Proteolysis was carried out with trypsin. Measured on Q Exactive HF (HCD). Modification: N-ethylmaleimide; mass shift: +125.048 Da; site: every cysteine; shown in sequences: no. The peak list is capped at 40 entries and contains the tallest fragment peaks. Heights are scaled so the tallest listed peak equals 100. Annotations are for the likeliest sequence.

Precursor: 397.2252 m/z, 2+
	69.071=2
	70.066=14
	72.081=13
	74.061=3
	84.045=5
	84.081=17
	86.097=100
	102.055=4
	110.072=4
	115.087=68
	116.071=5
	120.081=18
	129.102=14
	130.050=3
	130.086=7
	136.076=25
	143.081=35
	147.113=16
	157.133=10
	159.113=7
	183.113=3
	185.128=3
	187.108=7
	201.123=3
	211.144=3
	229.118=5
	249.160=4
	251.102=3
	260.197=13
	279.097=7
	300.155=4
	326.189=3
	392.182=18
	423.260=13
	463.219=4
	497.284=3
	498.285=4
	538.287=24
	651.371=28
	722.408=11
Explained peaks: 84.081 -> imm. K-NH3; 86.097 -> imm. L/I; 115.087 -> a2; 129.102 -> y1-H2O; 130.086 -> y1-NH3; 136.076 -> imm. Y; 143.081 -> b2; 147.113 -> y1; 157.133 -> AI-CO internal; 185.128 -> AI internal; 201.123 -> ID-CO internal; 229.118 -> ID internal; 251.102 -> DY-CO internal; 260.197 -> y2; 279.097 -> DY internal; 300.155 -> AID internal; 326.189 -> y5²⁺; 392.182 -> IDY internal; 423.260 -> y3; 463.219 -> AIDY internal; 538.287 -> y4; 651.371 -> y5; 722.408 -> y6
Candidate: AAIDYIK (confidence 99%)
Molecular formula: C37H60N8O11 | Precursor mass error: -2.9 ppm | Order taken from the database: none